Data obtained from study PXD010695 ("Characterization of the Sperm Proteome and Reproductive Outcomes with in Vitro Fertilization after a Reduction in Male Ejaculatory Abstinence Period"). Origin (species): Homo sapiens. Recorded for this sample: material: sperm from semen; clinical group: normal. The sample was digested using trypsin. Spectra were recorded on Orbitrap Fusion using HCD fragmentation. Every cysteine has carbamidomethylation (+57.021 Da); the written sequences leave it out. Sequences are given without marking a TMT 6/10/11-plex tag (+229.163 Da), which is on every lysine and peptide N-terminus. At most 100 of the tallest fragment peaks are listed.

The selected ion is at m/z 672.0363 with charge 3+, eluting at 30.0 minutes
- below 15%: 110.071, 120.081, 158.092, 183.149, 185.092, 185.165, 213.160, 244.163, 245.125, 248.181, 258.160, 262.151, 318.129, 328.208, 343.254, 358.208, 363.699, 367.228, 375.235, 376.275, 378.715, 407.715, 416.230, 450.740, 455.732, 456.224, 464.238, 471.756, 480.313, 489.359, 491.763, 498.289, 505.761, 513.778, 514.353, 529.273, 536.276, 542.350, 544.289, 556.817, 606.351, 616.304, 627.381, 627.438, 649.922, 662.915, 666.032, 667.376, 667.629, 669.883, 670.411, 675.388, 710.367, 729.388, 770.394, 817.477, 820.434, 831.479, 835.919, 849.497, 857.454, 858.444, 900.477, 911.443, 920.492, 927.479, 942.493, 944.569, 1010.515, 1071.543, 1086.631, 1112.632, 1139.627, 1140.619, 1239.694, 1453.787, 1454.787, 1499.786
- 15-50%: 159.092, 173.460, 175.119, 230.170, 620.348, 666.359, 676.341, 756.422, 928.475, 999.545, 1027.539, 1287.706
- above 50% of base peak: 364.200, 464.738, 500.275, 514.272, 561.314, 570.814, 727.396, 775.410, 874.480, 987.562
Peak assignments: 874.480 y7 | 561.314 y4 | 727.396 b4 | 364.200 b4^2 | 570.814 b8^2 | 514.272 b7^2 | 987.562 y8 | 775.410 y6 | 464.738 b6^2 | 928.475 b6 | 676.341 y5 | 620.348 b9^2 | 1287.706 y11 | 159.092 imm. W | 230.170 whole tag | 1027.539 b7 | 175.119 y1 | 666.359 prec-NH3^3 | 999.545 a7 | 911.443 b6-NH3 | 1140.619 b8 | 669.883 b10^2 | 666.032 prec-H2O^3 | 1010.515 b7-NH3 | 258.160 b2^2 | 857.454 y7-NH3 | 1086.631 y9 | 456.224 b6-NH3^2 | 185.165 int. VI-CO | 820.434 b12^2 | 498.289 b2-NH3 | 245.125 y2-NH3 | 1112.632 a8 | 407.715 b5^2 | 1239.694 b9 | 262.151 y2 | 505.761 b7-NH3^2 | 920.492 b14^2 | 213.160 int. VI | 375.235 y3 | 1499.786 y13 | 710.367 b4-NH3 | 358.208 y3-NH3 | 1454.787 b11 M+1 | 900.477 a6 | 455.732 b6-H2O^2 | 1453.787 b11 | 158.092 y1-NH3 | 544.289 y4-NH3
Top candidate: REPDSNVIVVDWLSR
Est. probability: 99%
PTMs: only the fixed ones
Chemical formula: C86[13C]4H145N24[15N]O27
Calculated mass: 2013.0846 Da
Share of listed intensity explained: 73%
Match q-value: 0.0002
Species: Homo sapiens
Observed mass: 2013.087 Da
Further peaks fit a co-eluting peptide: IQAQFGPLAQLSPQER (3+, m/z 671.38): 529.273 y4 | 542.350 b3 | 616.304 y5 | 670.411 b4 | 729.388 y6 | 817.477 b5